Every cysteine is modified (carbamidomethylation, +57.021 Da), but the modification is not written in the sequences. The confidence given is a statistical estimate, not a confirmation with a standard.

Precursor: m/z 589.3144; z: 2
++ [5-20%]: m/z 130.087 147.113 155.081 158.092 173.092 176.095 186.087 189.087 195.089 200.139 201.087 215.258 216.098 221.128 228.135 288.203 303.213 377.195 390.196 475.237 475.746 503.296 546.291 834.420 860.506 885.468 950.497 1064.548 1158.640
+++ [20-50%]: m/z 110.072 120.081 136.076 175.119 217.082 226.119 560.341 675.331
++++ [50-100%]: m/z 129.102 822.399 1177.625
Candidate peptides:
* INKFEEELR (99%)
Modified residues: none | Formula: C52H84N14O17 | Theoretical neutral mass: 1176.6139 Da | Share of listed intensity explained: 44% | Backbone bonds with an ion: 7 of 8 | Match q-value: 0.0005 | From protein: Phenylalanine ammonia-lyase (LOC100839236, I1IBR5) | Position in protein: 608-616 | Neutral mass: 1176.614 Da | Residues whose order the peaks leave open: none
Marked peaks: 175.119 y1; 288.203 y2; 546.291 y4; 675.331 y5; 822.399 y6; 950.497 y7; 475.746 y7++; 1064.548 y8; 228.135 b2; 503.296 b4; 158.092 y1-NH3; 200.139 a2; 1177.625 prec; 120.081 imm(F)

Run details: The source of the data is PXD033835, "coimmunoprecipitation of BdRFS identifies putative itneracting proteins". Species of origin: Brachypodium distachyon. Experimental condition: material: leaf; health: healthy; extract: co-immunoprecipitation eluate, in-gel trypsin digest. Digestion: trypsin. The measurements were made on Q Exactive HF. Multiply charged fragments may be listed at their singly charged m/z, since the data were charge-deconvoluted.